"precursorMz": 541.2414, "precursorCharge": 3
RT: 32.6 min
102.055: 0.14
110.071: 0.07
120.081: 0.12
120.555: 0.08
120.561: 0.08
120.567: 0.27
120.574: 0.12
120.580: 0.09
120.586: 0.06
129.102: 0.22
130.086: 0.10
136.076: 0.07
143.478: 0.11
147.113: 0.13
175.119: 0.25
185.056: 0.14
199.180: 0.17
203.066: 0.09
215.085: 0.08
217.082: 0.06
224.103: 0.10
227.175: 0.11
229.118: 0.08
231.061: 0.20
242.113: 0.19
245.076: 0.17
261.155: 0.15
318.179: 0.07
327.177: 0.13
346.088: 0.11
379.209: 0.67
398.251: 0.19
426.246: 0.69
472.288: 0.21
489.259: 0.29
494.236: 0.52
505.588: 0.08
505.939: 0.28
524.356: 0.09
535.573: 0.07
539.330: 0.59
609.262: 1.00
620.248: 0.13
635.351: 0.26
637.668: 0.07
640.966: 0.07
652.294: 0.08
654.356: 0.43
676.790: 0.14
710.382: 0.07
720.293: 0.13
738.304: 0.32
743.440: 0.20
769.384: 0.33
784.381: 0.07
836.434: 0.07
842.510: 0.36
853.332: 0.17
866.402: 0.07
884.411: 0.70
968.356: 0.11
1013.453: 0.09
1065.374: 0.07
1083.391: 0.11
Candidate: [+42.0106]-RQVLDDDEDDGFR (prob. 0.80)
Neutral mass: 1620.702 Da
Peak identities: 175.119 (y1 +R) | 379.209 (y3 +GF) | 494.236 (y4 +D) | 609.262 (y5 +D) | 738.304 (y6 +E) | 853.332 (y7 +D) | 968.356 (y8 +D) | 1083.391 (y9 +D) | 327.177 (b2 +[+42.0106]-RQ) | 426.246 (b3 +V) | 539.330 (b4 +L) | 654.356 (b5 +D) | 769.384 (b6 +D) | 884.411 (b7 +D) | 1013.453 (b8 +E) | 720.293 (y6-18) | 1065.374 (y9-18) | 866.402 (b7-18) | 398.251 (a3) | 203.066 (int. DD-28) | 217.082 (int. DE-28) | 229.118 (int. LD) | 231.061 (int. DD) | 245.076 (int. DE) | 346.088 (int. DDD) | 102.055 (immonium E) | 120.081 (immonium F)

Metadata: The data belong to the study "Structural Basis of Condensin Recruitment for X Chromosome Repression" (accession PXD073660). The biological source of the sample is Caenorhabditis elegans. Sample details: treatment: BS3 cross-linking; dose: 0.5 mM BS3; extract: in-gel trypsin digest of cross-linked bands. Peptides were produced with trypsin as the protease. Analysis was carried out on Orbitrap Ascend.